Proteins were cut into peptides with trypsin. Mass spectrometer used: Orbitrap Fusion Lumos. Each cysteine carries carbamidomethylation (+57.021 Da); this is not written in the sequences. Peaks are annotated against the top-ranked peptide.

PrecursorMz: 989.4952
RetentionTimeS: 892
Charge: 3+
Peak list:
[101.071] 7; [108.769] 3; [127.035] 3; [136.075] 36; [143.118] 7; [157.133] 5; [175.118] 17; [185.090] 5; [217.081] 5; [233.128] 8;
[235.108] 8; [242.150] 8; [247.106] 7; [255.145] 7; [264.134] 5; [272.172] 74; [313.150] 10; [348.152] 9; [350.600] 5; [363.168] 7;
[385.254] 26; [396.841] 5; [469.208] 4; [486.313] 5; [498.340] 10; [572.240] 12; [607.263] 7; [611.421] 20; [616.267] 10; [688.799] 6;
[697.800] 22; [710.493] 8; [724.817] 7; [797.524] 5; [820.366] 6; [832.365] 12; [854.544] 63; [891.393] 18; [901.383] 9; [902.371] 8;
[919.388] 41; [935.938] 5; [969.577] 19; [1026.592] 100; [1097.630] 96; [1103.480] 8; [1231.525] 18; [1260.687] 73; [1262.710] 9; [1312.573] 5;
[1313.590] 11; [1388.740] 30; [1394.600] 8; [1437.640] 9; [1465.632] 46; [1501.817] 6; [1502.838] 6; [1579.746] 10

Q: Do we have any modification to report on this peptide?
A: No modification to report.

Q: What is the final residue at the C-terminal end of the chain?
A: Residue: arginine (R).

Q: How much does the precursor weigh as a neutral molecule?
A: Neutral mass: 2965.464 Da; formula: (m/z − 1.00728) × 3.

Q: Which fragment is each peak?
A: immonium Q 101.071 | immonium Y 136.075 | y(1) 175.118 | int SP 185.090 | a(2) 217.081 | int YA 235.108 | int LQ 242.150 | y(2)-NH3 255.145 | y(2) 272.172 | int PSQ 313.150 | int PYS 348.152 | int QYA 363.168 | y(3) 385.254 | y(4) 498.340 | b(5) 572.240 | b(11)-H2O^2 607.263 | y(5) 611.421 | b(11)^2 616.267 | b(12)-H2O^2 688.799 | b(12)^2 697.800 | y(6) 710.493 | y(7) 797.524 | b(7) 832.365 | y(8) 854.544 | a(8) 891.393 | b(8)-H2O 901.383 | b(8)-NH3 902.371 | b(8) 919.388 | y(9) 969.577 | y(10) 1026.592 | y(11) 1097.630 | b(10) 1103.480 | b(11) 1231.525 | y(12) 1260.687 | y(13) 1388.740 | b(12) 1394.600 | a(13) 1437.640 | b(13) 1465.632 | y(14) 1501.817

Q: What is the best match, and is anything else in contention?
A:
* DENGRPYSPSQYALQYAGDGSVLLIPR [0.99]

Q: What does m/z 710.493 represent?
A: For m/z 710.493, the assignment is y(6): the last 6 residues (VLLIPR), charge 1+.

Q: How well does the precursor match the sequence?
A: The error is +2.3 ppm relative to the theoretical m/z of 989.4929.

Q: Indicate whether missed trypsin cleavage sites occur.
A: There are none.

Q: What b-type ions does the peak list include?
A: b5, b7, b8, b10, b11, b12 and b13.